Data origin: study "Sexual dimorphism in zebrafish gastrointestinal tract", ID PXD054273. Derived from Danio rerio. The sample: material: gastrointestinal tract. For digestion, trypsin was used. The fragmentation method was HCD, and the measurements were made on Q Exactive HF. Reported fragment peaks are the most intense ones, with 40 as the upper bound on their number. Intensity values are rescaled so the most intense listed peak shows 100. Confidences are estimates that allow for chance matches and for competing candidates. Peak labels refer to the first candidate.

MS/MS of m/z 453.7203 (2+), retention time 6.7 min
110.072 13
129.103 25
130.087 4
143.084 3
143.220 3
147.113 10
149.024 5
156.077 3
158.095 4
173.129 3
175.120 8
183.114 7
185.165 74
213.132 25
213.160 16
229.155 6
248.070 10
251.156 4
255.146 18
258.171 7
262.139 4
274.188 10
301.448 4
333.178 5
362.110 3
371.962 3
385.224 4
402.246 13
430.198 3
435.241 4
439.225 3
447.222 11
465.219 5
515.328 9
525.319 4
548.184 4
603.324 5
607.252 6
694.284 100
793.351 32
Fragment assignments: y1 +K = 147.113, y2 +D = 262.139, y3 +A = 333.178, y4 +N = 447.222, y5 +C(+57.02) = 607.252, y6 +S = 694.284, y7 +V = 793.351, b2 +IV = 213.160, y1-H2O = 129.103, y1-NH3 = 130.087, y4-NH3 = 430.198, a2 = 185.165, int SC(+57.02) = 248.070
Peptide: IVSC(+57.02)NADK - 99%
PTMs: carbamidomethylation on C4; Elemental formula: C36H63N11O14S; Precursor error: -1.8 ppm; Explained intensity: 62%; Bond coverage: 7 of 7; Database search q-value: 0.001; From protein: Phospholipase A2 (pla2g1b, A9C458); Location: 107-114; Protein's organism: Danio rerio